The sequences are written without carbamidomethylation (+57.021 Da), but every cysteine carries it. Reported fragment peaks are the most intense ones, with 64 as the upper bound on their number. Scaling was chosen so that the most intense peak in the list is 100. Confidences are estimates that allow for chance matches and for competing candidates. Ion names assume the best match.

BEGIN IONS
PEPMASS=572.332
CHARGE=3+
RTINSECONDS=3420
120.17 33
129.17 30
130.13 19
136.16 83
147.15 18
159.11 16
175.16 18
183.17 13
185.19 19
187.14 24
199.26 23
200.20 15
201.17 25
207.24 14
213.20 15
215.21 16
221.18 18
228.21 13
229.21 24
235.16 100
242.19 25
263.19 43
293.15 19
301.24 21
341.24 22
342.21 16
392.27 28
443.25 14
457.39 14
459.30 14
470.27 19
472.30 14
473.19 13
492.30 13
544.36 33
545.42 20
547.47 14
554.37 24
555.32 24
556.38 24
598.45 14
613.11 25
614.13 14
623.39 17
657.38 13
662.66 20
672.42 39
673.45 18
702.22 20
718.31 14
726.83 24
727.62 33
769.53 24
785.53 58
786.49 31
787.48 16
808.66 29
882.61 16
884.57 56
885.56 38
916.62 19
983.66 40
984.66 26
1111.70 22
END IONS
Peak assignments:
y_1-H2O	129.17
immonium Y	136.16
y_1	147.15
y_2-NH3	187.14
y_4(2+)	229.21
a_2	235.16
b_2	263.19
y_3	301.24
b_3	392.27
y_4	457.39
y_9(2+)	492.30
y_5	544.36
y_10-H2O(2+)	547.47
y_11(2+)	613.11
y_12(2+)	662.66
y_6	672.42
y_6 13C	673.45
y_13(2+)	726.83
y_7	785.53
y_7 13C	786.49
y_14(2+)	808.66
y_8	884.57
y_8 13C	885.56
y_9	983.66
y_9 13C	984.66
y_10	1111.70
Peptide candidates: {"VYEVLQVVLQSRPGK": "99%"}
PTMs: none
Chemical formula: C78H131N21O22
Explained intensity: 55%
Backbone bonds with an ion: 13 of 14
Source protein: 15-oxoprostaglandin 13-reductase (A0A913WW40)
Protein positions: 2-16
Species: Exaiptasia diaphana
Residues the ladder does not order: P13-G14

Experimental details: Organism(s): Exaiptasia diaphana. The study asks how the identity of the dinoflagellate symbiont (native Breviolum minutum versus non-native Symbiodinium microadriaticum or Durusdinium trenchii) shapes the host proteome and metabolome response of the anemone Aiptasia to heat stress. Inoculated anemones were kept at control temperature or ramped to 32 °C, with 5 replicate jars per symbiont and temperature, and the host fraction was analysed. Recorded for this sample: material: host tissue fraction (symbionts removed). The enzyme used for digestion was trypsin. Instrument used: Orbitrap Fusion Lumos. Fragmentation used: HCD. Fragment masses are of low resolution, good to about 0.5 m/z.